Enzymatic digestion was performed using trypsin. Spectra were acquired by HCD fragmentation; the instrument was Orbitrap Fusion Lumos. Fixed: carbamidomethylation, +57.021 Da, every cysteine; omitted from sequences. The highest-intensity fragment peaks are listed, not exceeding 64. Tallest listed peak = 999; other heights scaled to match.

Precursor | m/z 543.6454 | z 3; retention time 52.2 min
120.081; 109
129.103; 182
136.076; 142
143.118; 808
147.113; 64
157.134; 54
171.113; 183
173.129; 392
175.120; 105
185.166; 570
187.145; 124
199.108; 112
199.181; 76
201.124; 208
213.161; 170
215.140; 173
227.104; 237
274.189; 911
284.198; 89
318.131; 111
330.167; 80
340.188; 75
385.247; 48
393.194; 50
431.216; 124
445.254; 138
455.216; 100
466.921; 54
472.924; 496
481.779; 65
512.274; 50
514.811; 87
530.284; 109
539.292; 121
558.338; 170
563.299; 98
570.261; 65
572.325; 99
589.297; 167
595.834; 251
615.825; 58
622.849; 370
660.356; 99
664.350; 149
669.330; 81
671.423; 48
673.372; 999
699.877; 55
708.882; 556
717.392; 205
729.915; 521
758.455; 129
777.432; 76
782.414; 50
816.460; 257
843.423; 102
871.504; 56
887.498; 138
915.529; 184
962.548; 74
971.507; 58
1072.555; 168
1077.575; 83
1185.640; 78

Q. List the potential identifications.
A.
1. GLITTDIVVKAEDVR | firm, 99%

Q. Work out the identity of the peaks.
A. 143.118 is a2, 171.113 is b2, 175.120 is y1, 185.166 is internal IV-CO, 187.145 is internal IT-CO, 213.161 is internal IV, 215.140 is internal IT, 274.189 is y2, 284.198 is b3, 318.131 is internal TTD, 330.167 is internal TDI, 385.247 is b4, 431.216 is internal ITTD, 514.811 is y9++, 572.325 is y10++, 589.297 is y5, 622.849 is y11++, 673.372 is y12++, 717.392 is y6, 729.915 is y13++, 816.460 is y7, 915.529 is y8